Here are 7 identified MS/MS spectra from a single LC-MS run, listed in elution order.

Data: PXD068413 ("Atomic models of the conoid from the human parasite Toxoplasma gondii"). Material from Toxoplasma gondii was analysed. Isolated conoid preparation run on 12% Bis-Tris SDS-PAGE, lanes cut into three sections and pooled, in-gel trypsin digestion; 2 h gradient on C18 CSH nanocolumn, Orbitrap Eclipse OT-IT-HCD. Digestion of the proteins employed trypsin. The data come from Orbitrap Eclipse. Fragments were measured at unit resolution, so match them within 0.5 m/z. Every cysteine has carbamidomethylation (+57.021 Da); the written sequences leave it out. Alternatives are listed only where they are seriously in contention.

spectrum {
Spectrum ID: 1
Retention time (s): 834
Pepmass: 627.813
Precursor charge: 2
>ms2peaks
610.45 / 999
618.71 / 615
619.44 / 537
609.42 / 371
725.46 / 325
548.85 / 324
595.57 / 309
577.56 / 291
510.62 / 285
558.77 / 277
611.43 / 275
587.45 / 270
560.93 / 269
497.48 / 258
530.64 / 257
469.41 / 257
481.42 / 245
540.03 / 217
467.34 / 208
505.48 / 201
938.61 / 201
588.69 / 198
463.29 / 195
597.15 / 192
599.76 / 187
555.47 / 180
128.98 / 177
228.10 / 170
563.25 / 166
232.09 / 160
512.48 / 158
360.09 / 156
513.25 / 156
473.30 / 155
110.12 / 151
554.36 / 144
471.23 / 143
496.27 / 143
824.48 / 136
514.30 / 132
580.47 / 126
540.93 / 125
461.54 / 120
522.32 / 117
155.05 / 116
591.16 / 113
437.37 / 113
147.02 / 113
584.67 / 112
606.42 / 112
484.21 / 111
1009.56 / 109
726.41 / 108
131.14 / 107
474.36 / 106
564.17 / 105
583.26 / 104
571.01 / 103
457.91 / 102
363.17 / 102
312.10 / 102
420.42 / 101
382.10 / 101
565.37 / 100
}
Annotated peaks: y2 232.09, y4 473.30, y5 610.45, y6 725.46, y7 824.48, y8 938.61, y9 1009.56, y9++ 505.48, y10++ 548.85, b3-H2O 228.10, a2 131.14, b6-H2O or b10++ 512.48, precursor-H2O++ 618.71, immonium H 110.12, y5 isotope 611.43, y6 isotope 726.41
Best candidate: GTSANVDHLQGR (0.99)
Mods: none
Molecular formula: C50H83N19O19
Intensity explained: 33%

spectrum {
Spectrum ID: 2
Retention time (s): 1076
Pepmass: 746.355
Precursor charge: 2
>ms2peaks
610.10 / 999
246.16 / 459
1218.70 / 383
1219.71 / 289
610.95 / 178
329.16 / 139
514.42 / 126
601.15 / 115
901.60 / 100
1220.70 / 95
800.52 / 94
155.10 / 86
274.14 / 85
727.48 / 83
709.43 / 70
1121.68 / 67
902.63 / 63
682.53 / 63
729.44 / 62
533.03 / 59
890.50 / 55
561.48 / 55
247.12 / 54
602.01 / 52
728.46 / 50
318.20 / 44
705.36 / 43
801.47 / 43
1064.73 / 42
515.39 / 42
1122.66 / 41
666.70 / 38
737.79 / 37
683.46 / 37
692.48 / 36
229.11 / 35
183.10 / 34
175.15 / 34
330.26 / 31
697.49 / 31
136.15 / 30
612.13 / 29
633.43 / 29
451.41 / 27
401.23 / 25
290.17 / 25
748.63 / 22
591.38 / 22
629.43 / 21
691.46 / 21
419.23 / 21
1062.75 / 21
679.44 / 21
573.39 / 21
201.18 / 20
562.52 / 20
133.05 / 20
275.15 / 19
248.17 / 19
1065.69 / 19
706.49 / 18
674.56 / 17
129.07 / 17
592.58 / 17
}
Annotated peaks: y1 175.15, y3 329.16, y5 514.42, y6 629.43, y8 800.52, y9 901.60, y9++ 451.41, y10 1064.73, y10++ 533.03, y11 1121.68, y11++ 561.48, y12 1218.70, y12++ 610.10, b2 274.14, b5 591.38, b6 692.48, y12-H2O++ 601.15, b5-H2O 573.39, a1 133.05, a2 246.16, immonium Y 136.15, y5 isotope 515.39, y8 isotope 801.47, y9 isotope 902.63, y10 isotope 1065.69, y11 isotope 1122.66, y12 isotope 1219.71
Best candidate: CLPGYTGNDGKPGR (0.99)
Mods: only the fixed ones
Molecular formula: C62H98N20O21S
Intensity explained: 69%

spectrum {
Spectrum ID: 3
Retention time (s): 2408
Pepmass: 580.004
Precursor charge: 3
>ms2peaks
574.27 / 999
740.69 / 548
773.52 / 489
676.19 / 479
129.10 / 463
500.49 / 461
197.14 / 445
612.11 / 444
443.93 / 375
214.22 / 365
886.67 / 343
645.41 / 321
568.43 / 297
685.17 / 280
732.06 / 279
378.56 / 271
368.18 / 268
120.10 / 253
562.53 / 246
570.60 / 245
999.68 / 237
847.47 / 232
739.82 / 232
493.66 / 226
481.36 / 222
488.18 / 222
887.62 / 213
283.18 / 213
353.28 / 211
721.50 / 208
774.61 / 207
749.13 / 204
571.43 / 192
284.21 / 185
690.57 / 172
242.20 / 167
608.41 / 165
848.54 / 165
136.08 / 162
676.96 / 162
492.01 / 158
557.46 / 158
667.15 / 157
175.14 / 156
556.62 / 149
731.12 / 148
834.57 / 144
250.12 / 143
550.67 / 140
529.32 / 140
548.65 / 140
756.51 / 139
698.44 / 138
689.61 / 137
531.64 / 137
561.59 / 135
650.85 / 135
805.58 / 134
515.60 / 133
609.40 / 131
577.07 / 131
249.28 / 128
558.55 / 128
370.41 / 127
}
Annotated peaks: y1 175.14, y5 645.41, y6 773.52, y7 886.67, y7++ 443.93, y8 999.68, y8++ 500.49, y11++ 685.17, y12++ 749.13, y13++ 805.58, b2 242.20, y6-NH3 756.51, y10-H2O++ 612.11, b3-NH3 353.28, b4-NH3 481.36, b5-H2O 608.41, b6-H2O 721.50, b7-H2O 834.57, a2 214.22, b3 or b6++ 370.41, precursor-H2O+++ 574.27, y6 isotope 774.61, y7 isotope 887.62
Best candidate: QIQQQILLQNKVER (0.99)
Mods: none
Molecular formula: C75H132N24O23
Intensity explained: 43%

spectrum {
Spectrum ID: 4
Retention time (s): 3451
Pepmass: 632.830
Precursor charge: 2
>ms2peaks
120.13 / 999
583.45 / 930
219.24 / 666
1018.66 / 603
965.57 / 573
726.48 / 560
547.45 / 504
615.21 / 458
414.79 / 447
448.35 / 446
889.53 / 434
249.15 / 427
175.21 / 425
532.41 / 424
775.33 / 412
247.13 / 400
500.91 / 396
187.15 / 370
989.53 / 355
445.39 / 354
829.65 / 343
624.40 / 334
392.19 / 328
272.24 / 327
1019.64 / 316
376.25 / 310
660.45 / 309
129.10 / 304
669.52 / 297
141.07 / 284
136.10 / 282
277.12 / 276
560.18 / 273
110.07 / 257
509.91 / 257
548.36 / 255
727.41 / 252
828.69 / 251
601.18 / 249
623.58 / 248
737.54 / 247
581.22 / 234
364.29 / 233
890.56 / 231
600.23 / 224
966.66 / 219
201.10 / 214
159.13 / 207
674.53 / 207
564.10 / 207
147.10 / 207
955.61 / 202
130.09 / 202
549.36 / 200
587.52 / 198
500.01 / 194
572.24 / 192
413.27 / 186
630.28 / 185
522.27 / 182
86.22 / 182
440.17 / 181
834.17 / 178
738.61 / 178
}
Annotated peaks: y1 175.21, y2 272.24, y4 532.41, y5 669.52, y6 726.48, y7 889.53, y7++ 445.39, y8 1018.66, y8++ 509.91, y9++ 583.45, b2 247.13, b3 376.25, a2 219.24, immonium L/I 86.22, immonium H 110.07, immonium F 120.13, immonium Y 136.10, y6 isotope 727.41, y7 isotope 890.56, y8 isotope 1019.64
Best candidate: VFEYGHFLPR (0.99)
Mods: none
Molecular formula: C62H85N15O14
Intensity explained: 41%

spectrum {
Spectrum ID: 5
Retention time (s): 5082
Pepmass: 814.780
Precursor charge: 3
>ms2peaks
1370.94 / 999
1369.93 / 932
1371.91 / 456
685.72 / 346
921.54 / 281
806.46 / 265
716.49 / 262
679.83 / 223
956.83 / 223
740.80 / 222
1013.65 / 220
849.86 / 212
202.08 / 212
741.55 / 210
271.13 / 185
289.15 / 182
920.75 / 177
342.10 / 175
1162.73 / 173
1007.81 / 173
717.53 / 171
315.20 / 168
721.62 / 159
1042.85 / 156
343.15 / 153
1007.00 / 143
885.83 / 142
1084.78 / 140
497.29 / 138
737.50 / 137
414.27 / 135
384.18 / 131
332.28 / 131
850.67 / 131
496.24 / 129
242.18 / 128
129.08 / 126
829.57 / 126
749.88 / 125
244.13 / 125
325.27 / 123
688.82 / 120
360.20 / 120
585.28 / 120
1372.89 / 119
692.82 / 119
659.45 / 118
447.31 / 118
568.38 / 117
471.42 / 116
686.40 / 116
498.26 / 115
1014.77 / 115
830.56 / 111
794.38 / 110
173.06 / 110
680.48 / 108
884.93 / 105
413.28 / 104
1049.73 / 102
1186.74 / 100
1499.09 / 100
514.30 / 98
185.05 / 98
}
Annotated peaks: y3 332.28, y4 447.31, y6 659.45, y7 716.49, y8 829.57, y10 1013.65, y14 1369.93, y14++ 685.72, y15++ 749.88, y16++ 806.46, y17++ 849.86, y18++ 884.93, y19++ 920.75, y21++ 1007.00, b2 202.08, b3 289.15, b4 360.20, b15++ 679.83, y3-NH3 315.20, b2-NH3 185.05, b3-H2O 271.13, b4-H2O 342.10, b5-H2O 413.28, b6-H2O 514.30, b7-H2O 585.28, y11 or b24++ 1084.78, y10 isotope 1014.77, y14 isotope 1370.94
Best candidate: SNSAATAAASLQPSTAALLGLVDGKK (0.99)
Mods: none
Molecular formula: C104H180N30O37
Intensity explained: 54%

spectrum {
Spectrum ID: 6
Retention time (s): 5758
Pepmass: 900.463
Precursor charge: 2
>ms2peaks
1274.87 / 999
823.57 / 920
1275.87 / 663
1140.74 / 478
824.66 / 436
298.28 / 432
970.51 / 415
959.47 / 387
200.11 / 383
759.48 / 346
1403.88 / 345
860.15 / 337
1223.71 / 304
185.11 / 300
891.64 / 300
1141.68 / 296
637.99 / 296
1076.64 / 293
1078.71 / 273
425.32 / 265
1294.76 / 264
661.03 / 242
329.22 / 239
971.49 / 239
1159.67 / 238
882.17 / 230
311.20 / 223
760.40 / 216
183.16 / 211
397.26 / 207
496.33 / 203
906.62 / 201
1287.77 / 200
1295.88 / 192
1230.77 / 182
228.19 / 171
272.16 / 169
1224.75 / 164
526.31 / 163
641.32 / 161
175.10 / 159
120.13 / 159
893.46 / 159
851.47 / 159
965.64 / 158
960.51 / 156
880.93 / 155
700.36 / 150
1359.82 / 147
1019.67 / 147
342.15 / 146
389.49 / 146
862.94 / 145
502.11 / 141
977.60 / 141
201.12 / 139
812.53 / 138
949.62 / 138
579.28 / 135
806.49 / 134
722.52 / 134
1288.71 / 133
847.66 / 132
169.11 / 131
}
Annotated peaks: y1 175.10, y5 579.28, y7 823.57, y8 970.51, y10 1140.74, y11 1287.77, b2 228.19, b3 329.22, b9 977.60, y7-NH3 806.49, b3-H2O 311.20, b4-NH3 425.32, b5-NH3 496.33, b7-NH3 700.36, b8-H2O 812.53, b9-H2O 959.47, a2 200.11, precursor-H2O++ 891.64, immonium F 120.13, y7 isotope 824.66, y8 isotope 971.49, y10 isotope 1141.68, y11 isotope 1288.71
Best candidate: QVTLAM[+15.9949]GLFPFSM[+15.9949]LGR (0.99)
Mods: oxidation on M6 and oxidation on M13
Molecular formula: C81H130N20O22S2
Intensity explained: 39%

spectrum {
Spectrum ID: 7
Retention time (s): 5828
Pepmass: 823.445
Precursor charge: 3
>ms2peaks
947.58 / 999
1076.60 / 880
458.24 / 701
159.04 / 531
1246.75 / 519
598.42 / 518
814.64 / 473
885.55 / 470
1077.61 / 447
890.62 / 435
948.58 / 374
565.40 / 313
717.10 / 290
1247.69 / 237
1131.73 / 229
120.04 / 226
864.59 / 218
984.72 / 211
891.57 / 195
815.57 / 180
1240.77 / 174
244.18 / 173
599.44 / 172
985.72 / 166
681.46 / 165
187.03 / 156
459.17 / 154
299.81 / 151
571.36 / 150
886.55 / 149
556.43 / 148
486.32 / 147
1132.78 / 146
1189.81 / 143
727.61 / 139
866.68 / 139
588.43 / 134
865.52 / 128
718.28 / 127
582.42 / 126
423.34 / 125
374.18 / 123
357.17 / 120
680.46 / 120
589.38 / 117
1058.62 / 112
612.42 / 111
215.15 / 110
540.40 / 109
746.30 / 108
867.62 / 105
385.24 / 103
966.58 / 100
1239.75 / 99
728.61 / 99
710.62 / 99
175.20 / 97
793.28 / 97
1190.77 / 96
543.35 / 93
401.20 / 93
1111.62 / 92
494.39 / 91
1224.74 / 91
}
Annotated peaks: y1 175.20, y6 598.42, y6++ 299.81, y7 727.61, y8 814.64, y9 885.55, y11 1131.73, b6 582.42, b7 681.46, b13 1224.74, y10-H2O 966.58, b6-NH3 565.40, y10 or b20++ 984.72, immonium F 120.04, y6 isotope 599.44, y8 isotope 815.57, y9 isotope 886.55, y11 isotope 1132.78
Best candidate: NGSPLLVGSVGDQLFVASEPAALAR (0.99)
Mods: none
Molecular formula: C109H178N30O35
Intensity explained: 28%